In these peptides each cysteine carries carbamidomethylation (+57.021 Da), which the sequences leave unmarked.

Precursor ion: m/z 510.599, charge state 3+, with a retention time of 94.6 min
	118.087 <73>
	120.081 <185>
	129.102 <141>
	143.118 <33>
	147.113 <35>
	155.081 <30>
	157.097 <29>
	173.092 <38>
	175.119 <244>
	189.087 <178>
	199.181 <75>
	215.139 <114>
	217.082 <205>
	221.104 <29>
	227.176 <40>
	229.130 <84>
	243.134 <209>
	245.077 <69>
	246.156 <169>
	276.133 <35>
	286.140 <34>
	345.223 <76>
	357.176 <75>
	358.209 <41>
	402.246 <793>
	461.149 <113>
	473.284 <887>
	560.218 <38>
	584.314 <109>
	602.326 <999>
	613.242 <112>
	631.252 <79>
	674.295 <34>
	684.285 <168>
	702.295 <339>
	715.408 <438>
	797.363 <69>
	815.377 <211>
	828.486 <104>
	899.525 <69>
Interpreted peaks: 175.119 (y1), 246.156 (y2), 345.223 (y3), 402.246 (y4), 473.284 (y5), 602.326 (y6), 715.408 (y7), 358.209 (y7^2+), 828.486 (y8), 899.525 (y9), 217.082 (b2), 461.149 (b4), 560.218 (b5), 631.252 (b6), 702.295 (b7), 815.377 (b8), 229.130 (y2-NH3), 584.314 (y6-H2O), 613.242 (b6-H2O), 684.285 (b7-H2O), 797.363 (b8-H2O), 189.087 (a2), 674.295 (a7), 129.102 (GV-CO internal), 157.097 (GV internal), 199.181 (LL-CO internal), 215.139 (LE-CO internal), 227.176 (LL internal), 243.134 (LE internal), 245.077 (ED internal), 286.140 (DVA internal), 357.176 (DVAA internal)
Assignment: SEEDVAALLEAGVAR
Probability: 0.99
Other candidates: none
Modified residues: none; Formula: C64H108N18O25; Matched intensity: 93%; Cleavages seen: 12 of 14; Organism: Escherichia coli; Measured neutral mass: 1528.775 Da; Order not fixed by the main ion series: S1-E2, E3-D4

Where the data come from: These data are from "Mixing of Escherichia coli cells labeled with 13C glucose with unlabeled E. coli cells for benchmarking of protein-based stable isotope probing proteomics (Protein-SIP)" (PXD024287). The sample was sourced from Escherichia coli. Sample conditions: strain: K-12; material: cell pellet; medium: M9 minimal medium with glucose. Proteins were cut into peptides with trypsin. Fragmentation by HCD; spectra measured on Q Exactive Plus.